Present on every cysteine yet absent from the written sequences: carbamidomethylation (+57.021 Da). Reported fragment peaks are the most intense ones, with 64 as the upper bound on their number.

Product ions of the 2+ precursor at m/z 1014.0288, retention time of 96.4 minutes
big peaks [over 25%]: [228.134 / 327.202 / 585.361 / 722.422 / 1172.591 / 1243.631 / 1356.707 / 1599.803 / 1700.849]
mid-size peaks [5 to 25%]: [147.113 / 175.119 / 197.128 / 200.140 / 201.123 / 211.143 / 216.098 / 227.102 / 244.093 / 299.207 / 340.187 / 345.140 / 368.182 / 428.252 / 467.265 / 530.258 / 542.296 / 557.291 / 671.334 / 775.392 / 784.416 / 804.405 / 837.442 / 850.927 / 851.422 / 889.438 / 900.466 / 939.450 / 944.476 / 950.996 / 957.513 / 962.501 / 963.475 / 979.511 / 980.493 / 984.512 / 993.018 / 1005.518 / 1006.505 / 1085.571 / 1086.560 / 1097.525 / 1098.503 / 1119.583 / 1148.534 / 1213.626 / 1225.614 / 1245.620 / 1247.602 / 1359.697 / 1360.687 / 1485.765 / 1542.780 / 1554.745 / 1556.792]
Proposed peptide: [Carbamyl]-ALVTGGEIASTFDHPELVK
How sure: 99%
Close rivals: n/a
Modified residues: carbamylation on the N-terminus; Theoretical neutral mass: 2026.0371 Da; Precursor mass error: +2.9 ppm; Share of listed intensity explained: 67%; Cleavages seen: 14 of 18; Protein: T-complex protein 1 subunit beta (CCT2, P78371); Location: 324-342; Observed mass: 2026.043 Da
Fragment assignments: y(1) 147.113, y(5) 585.361, y(6) 722.422, y(7) 837.442, y(8) 984.512, y(9) 1085.571, y(10) 1172.591, y(11) 1243.631, y(12) 1356.707, y(13) 1485.765, y(14) 1542.780, y(15) 1599.803, y(16) 1700.849, y(16) 2+ 850.927, y(17) 2+ 900.466, b(2) 228.134, b(3) 327.202, b(4) 428.252, b(6) 542.296, b(7) 671.334, b(8) 784.416, y(11)-H2O 1225.614, b(5)-H2O 467.265, a(2) 200.140, a(3) 299.207, parent-NH3 2+ 1005.518, int VT 201.123, int TGG 216.098, int PE 227.102, int GGE 244.093, int PEL 340.187, int TGGE 345.140, y(16) 2+ M+1 851.422

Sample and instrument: Species: Homo sapiens. Sample details: strain: NB4; material: cells; medium: RPMI-1640; method: label-free nanoLC-MS/MS, Q Exactive, Top10 HCD. Fragmentation | HCD.